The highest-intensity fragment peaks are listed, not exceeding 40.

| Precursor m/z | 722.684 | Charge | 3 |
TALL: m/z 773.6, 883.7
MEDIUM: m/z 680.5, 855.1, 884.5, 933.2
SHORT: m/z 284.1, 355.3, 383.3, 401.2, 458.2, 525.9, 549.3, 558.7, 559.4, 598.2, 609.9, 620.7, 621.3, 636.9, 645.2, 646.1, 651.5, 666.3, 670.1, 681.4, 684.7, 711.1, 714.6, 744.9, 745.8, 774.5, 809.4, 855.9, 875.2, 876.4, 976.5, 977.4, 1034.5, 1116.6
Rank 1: VDSVGYGESRPVADNATESGR
How sure: 99%
PTMs: none | Theoretical neutral mass: 2164.9985 Da | Intensity explained: 67% | Bonds covered: 10 of 20 | Observed mass: 2165.030 Da
Fragment matches: b3-H2O at 284.1, b4-H2O at 383.3, b4 at 401.2, b5 at 458.2, b10++ at 525.9, y5 at 549.3, y11++ at 558.7, b6 at 621.3, y12++ at 636.9, y19+++ at 651.5, y13++ at 680.5, y14++ at 744.9, y15++ at 773.6, b16++ at 809.4, y16++ at 855.1, y17++ at 883.7, y18++ at 933.2, y19++ at 976.5, y11 at 1116.6

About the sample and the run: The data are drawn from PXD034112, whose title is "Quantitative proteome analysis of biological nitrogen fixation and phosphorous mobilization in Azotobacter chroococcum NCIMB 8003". Cells washed in phosphate buffer, sonicated, proteins precipitated with 2D Clean-Up kit, resuspended in urea buffer; label-free LC-MS/MS on Orbitrap Fusion. Recorded for this sample: organism: Azotobacter chroococcum; strain: NCIMB 8003; material: cells. The peptides result from digestion with trypsin. Mass spectrometer: Orbitrap Fusion. Fragmentation method: CID. Fragment m/z values are accurate only to about 0.5.